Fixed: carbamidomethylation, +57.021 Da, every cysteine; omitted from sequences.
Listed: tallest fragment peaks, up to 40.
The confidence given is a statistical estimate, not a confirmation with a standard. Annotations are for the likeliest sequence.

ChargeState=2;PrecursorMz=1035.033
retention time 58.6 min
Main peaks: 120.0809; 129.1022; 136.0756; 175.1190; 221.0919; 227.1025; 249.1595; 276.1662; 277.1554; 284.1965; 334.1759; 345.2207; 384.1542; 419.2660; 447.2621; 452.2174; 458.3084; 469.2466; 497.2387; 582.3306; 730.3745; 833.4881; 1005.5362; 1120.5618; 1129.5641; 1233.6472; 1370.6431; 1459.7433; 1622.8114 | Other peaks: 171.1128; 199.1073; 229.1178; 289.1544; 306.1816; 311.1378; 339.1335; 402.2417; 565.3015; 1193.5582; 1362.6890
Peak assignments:
m/z 175.12: y1 +R
m/z 345.22: y3 +AV
m/z 458.31: y4 +I
m/z 833.49: y7 +FLD
m/z 1005.54: y9 +GD
m/z 1120.56: y10 +D
m/z 1233.65: y11 +L
m/z 1362.69: y12 +E
m/z 1459.74: y13 +P
m/z 730.37: y13++
m/z 1622.81: y14 +Y
m/z 221.09: b2 +YG
m/z 334.18: b3 +I
m/z 447.26: b4 +L
m/z 306.18: a3
m/z 419.27: a4
m/z 171.11: int(GI)
m/z 199.11: int(PE-CO)
m/z 227.10: int(PE)
m/z 229.12: int(LD)
m/z 249.16: int(LY-CO)
m/z 277.16: int(LY)
m/z 284.20: int(GIL)
m/z 120.08: imm(F)
m/z 136.08: imm(Y)
Peptide: YGILYPELDGDFLDIAVR (0.99)
Modified residues: none
Formula: C97H145N21O29
Calculated monoisotopic mass: 2068.0517 Da
Share of listed intensity explained: 75%
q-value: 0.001
Observed mass: 2068.051 Da
Order not fixed by the main ion series: Y1-G2, G10-D11, F12-D14, A16-V17

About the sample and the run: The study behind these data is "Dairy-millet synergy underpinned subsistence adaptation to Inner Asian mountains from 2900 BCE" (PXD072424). Dental calculus (5–10 mg) demineralized in 0.5 M EDTA, lysed in SDS/DTT buffer, FASP with urea washes, iodoacetamide alkylation, overnight trypsin digestion, C18 StageTip cleanup; label-free LC-MS/MS on a Q Exactive HF-X. Experimental condition: organism: Homo sapiens; material: dental calculus; extract: EDTA demineralization, FASP tryptic digest. The peptides come from proteins digested with trypsin.